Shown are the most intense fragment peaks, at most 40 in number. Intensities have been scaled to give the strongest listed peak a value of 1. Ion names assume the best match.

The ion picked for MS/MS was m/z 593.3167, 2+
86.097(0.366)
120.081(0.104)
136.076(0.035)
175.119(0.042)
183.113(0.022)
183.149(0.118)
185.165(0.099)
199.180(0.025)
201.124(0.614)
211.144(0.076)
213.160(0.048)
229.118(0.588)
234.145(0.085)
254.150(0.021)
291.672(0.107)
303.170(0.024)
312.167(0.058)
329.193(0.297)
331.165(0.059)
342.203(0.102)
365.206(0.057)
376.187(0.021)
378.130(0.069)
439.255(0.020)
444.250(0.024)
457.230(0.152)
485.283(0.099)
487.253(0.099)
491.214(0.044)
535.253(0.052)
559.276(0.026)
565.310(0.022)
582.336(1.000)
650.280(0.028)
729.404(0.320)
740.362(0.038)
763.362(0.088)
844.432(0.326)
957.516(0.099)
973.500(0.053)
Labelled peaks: immonium L/I (86.097); immonium F (120.081); y_1 (175.119); a_2 (201.124); b_2 (229.118); internal PGV (254.150); y_6++ (291.672); y_3-NH3 (312.167); y_3 (329.193); b_3 (342.203); y_7++ (365.206); internal LDF (376.187); b_4 (457.230); y_5 (485.283); y_6-NH3 (565.310); y_6 (582.336); y_7 (729.404); b_7-H2O (740.362); y_8 (844.432); y_9 (957.516)
Top candidate: DLLDFPGVPGR (99%)
Bonds covered: 7 of 10; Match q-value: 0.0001; Organism: Synechocystis sp.; Stretches of unproven order: D1-L2, G7-V8, P9-G10

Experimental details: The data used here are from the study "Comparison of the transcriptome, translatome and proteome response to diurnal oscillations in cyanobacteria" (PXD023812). Organism of origin: Synechocystis sp. PCC 6803 substr. GT-I. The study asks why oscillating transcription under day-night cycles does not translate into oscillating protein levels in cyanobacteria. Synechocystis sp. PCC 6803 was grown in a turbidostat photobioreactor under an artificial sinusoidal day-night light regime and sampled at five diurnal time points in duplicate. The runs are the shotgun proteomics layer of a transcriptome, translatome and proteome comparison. Conditions of this sample: strain: PCC 6803 substrain GT-I; material: cells; medium: BG-11; setting: turbidostat photobioreactor, artificial day-night light regime, 7% CO2. Proteins were subjected to digestion with trypsin. Instrument used: Q Exactive HF. Fragmentation used: HCD.